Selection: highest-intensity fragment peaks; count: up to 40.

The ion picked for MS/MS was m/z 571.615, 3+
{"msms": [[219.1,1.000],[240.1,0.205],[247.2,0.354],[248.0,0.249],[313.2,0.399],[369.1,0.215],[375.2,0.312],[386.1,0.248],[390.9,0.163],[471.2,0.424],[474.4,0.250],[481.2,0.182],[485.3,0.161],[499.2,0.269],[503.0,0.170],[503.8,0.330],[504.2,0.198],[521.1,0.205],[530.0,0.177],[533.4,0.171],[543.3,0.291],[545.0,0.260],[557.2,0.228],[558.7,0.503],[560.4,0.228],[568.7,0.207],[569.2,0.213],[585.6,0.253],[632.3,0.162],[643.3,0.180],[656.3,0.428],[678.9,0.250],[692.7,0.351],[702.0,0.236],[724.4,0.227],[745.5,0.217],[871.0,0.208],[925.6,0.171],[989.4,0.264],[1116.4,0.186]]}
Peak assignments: 219.1 = a2, 247.2 = b2, 313.2 = y2, 375.2 = b3, 481.2 = y4-NH3, 504.2 = b4, 558.7 = b9²⁺, 632.3 = b5, 745.5 = b6
Candidate sequences:
- FVQEQIKDQVANMY [very strong, 99%]
PTMs: none; Formula: C76H117N19O24S; Theoretical neutral mass: 1711.8240 Da; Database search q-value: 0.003; Termini: one end was not made by the enzyme; Residues the ladder does not order: F1-V2, K7-Q9, V10-N12, M13-Y14

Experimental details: Organism(s): Arabidopsis thaliana. Experimental condition: genotype: DCS6 overexpression (YFP tag); treatment: immunoprecipitation bait DCS6 (YFP tag). Proteins were cut into peptides with trypsin. Spectra were acquired by HCD fragmentation; the instrument was Orbitrap Fusion. Fragments were measured at unit resolution, so match them within 0.5 m/z.